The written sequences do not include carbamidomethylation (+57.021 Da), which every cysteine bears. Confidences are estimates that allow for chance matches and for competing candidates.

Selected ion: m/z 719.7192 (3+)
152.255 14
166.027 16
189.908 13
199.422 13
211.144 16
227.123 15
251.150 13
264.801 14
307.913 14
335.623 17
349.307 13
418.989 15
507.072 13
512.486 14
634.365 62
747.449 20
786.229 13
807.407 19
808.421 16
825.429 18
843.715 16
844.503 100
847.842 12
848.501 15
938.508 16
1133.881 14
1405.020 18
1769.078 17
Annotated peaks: y5 at 634.365 | y6 +L at 747.449 | y7 +P at 844.503 | b8 at 825.429 | b9 +L at 938.508 | b8-H2O at 807.407 | int(PL) at 211.144 | int(HL) at 251.150
Interpretation: EAGVFHLALSGGSSPLALFQR (confidence 90%)
Modified residues: none
Molecular formula: C98H153N27O28
Calculated monoisotopic mass: 2156.1378 Da
Error: -1.0 ppm
Share of listed intensity explained: 48%
Bonds covered: 5 of 20
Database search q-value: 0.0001
Protein: Hexose-6-phosphate dehydrogenase/glucose 1-dehydrogenase (H6PD, A0A671WC99)
Location: 576-596
Species: Sparus aurata
Observed mass: 2156.136 Da

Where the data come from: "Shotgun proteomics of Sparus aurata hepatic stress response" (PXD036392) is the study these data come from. Organism(s): Sparus aurata. Sample conditions: material: liver; trial: overcrowding; time: 54 days. Proteolysis was carried out with trypsin. Measured on Q Exactive.